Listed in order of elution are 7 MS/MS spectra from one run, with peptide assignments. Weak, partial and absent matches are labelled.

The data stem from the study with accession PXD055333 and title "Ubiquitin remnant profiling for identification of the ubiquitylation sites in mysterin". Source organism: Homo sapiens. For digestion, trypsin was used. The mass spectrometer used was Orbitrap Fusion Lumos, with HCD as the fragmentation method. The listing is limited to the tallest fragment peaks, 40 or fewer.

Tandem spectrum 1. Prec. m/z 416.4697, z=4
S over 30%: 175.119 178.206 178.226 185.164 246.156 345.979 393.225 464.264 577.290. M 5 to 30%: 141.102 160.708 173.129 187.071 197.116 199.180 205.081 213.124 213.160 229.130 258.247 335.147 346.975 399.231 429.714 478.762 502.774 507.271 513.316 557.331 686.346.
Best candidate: REVKK(gg)EEGEAFAR
Estimated confidence: medium
Other candidates: REVK(gg)KEEGEAFAR [very low]
Taxon: Homo sapiens
Matched peaks for the first candidate: [(175.119, "y1+"), (246.156, "y2+"), (393.225, "y3+"), (197.116, "y3++"), (464.264, "y4+"), (513.316, "b4+"), (507.271, "b7++"), (229.130, "y2-NH3+")]

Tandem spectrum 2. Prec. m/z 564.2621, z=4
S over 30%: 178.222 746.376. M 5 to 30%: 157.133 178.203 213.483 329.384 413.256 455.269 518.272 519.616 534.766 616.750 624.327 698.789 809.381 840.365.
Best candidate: GDSK(gg)KDDEENYLDLFSHK
Estimated confidence: very low
Other candidates: GDSKK(gg)DDEENYLDLFSHK [very low]
Matched peaks for the first candidate: [(518.272, "y4+"), (746.376, "y6+"), (616.750, "b10++")]

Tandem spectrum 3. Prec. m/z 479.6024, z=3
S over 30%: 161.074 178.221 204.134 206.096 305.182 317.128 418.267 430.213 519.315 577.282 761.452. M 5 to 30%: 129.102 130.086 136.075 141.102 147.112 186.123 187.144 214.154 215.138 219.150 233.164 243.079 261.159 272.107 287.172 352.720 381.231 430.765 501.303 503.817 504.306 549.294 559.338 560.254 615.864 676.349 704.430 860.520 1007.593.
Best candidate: GGMALALAVTK(gg)YK
Estimated confidence: medium
Other candidates: GGMALALAVTKYK(gg) [very low]
Taxon: Homo sapiens
Matched peaks for the first candidate: [(147.112, "y1+"), (1007.593, "y8+"), (504.306, "y8++"), (317.128, "b4+"), (430.213, "b5+"), (129.102, "y1-H2O+"), (130.086, "y1-NH3+"), (136.075, "Y immonium")]

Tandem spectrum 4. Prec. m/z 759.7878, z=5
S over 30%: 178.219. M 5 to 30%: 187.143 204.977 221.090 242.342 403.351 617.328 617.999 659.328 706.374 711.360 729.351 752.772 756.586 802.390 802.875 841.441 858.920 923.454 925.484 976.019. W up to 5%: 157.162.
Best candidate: LKGEMM(ox)DLQHGSLFLQTPK(gg)IVADKDYSVTANSK
Estimated confidence: very low
Other candidates: LKGEM(ox)MDLQHGSLFLQTPK(gg)IVADKDYSVTANSK [very low]; LKGEM(ox)MDLQHGSLFLQTPKIVADK(gg)DYSVTANSK [very low]
Matched peaks for the first candidate: [(706.374, "y7+"), (925.484, "y16++"), (617.328, "y16+++"), (976.019, "y17++"), (802.390, "b14++"), (858.920, "b15++")]

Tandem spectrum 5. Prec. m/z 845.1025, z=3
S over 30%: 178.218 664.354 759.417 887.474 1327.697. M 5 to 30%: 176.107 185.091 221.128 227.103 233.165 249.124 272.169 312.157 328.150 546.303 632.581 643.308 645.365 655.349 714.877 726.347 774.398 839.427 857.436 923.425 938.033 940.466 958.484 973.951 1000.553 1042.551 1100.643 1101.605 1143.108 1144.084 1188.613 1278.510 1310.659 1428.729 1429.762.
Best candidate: FTPSPVDFTITPETLQNVK(gg)ER
Estimated confidence: fairly high
Other candidates: -
Taxon: Homo sapiens; Residues the ladder does not order: F1-T2, P3-I10, P12-E13, K19-R21
Matched peaks: [(546.303, "y3+"), (645.365, "y4+"), (759.417, "y5+"), (887.474, "y6+"), (1000.553, "y7+"), (1101.605, "y8+"), (1327.697, "y10+"), (664.354, "y10++"), (1428.729, "y11+"), (714.877, "y11++"), (1143.108, "y19++"), (249.124, "b2+"), (1310.659, "y10-NH3+"), (655.349, "y10-H2O++"), (1042.551, "y17-NH3++"), (726.347, "b7-H2O+"), (1188.613, "b11-H2O+"), (221.128, "a2+"), (839.427, "precursor-NH3+++"), (185.091, "internal-PS"), (227.103, "internal-PE"), (312.157, "internal-PVD"), (328.150, "internal-TPE"), (643.308, "internal-PSPVDF")]

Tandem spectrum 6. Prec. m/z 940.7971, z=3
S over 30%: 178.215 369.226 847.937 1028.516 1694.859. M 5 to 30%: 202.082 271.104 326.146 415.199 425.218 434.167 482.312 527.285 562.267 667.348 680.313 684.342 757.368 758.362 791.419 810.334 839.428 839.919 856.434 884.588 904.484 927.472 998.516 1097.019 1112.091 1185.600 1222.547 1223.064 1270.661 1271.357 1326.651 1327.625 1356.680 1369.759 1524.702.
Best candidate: NSSYFVEWIPNNVK(gg)TAVC(cam)DIPPR
Estimated confidence: fairly high
Other candidates: -
Residues the ladder does not order: N1-S2, S3-W8, P10-V13, C18-D19, P21-R23
Matched peaks: [(369.226, "y3+"), (482.312, "y4+"), (757.368, "y6+"), (856.434, "y7+"), (927.472, "y8+"), (1028.516, "y9+"), (1270.661, "y10+"), (1694.859, "y14+"), (847.937, "y14++"), (904.484, "y15++"), (202.082, "b2+"), (839.428, "y14-NH3++"), (271.104, "b3-H2O+"), (434.167, "b4-H2O+"), (680.313, "b6-H2O+"), (810.334, "b7-NH3+"), (326.146, "internal-PNN"), (415.199, "internal-VEW"), (425.218, "internal-PNNV"), (562.267, "internal-FVEW"), (667.348, "internal-PNNVK(gg)")]

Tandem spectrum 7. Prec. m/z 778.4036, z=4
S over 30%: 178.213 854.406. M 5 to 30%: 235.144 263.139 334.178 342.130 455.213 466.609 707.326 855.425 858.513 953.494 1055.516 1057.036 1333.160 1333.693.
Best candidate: VYALPEDLVEVKPK(gg)MVMTVFAC(cam)LMGR
Estimated confidence: very low
Other candidates: VYALPEDLVEVK(gg)PKMVMTVFAC(cam)LMGR [very low]
Matched peaks for the first candidate: [(707.326, "y6+"), (854.406, "y7+"), (263.139, "b2+"), (334.178, "b3+"), (235.144, "a2+"), (342.130, "internal-PED"), (455.213, "internal-LPED")]